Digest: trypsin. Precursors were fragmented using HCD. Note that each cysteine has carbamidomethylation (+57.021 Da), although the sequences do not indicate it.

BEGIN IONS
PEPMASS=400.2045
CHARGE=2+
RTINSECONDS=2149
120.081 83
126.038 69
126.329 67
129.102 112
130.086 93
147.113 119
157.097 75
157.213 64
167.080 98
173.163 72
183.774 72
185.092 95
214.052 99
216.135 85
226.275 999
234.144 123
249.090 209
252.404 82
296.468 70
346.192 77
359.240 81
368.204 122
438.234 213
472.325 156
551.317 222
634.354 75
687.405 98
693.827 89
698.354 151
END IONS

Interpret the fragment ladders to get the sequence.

The precursor sits at m/z 400.2045 with charge 2+, so the neutral mass is 798.394 Da.

y series, reading in from the C-terminus, initial value water plus a proton (19.018):
y1 147.113: +128.095 = K
y2 234.144: +87.031 = S
y4 438.234: +204.090 = possibly F + G (order not shown)
y5 551.317: +113.083 = L/I
y6 698.354: +147.037 = M(+15.99)
End of the y ladder to MH+: 101.05 = T

These steps get as far as TM(+15.99)L(204.090 Da)SK, leaving the gaps open. L stands for leucine or isoleucine, which have the same mass.

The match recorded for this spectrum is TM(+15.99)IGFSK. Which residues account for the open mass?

Gap 204.090 -> GF (204.090)
Calculated mass 798.395 Da; observed 798.394 Da.

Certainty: firm
Labelled peaks: Imm-F = 120.081; y1-H2O = 129.102; y1-NH3 = 130.086; y1 = 147.113; b2-CH4SO = 185.092; y2-H2O = 216.135; y2 = 234.144; b2 = 249.090; parent-CH4SO^2 = 368.204; y4 = 438.234; y5 = 551.317; y6-CH4SO = 634.354; y6 = 698.354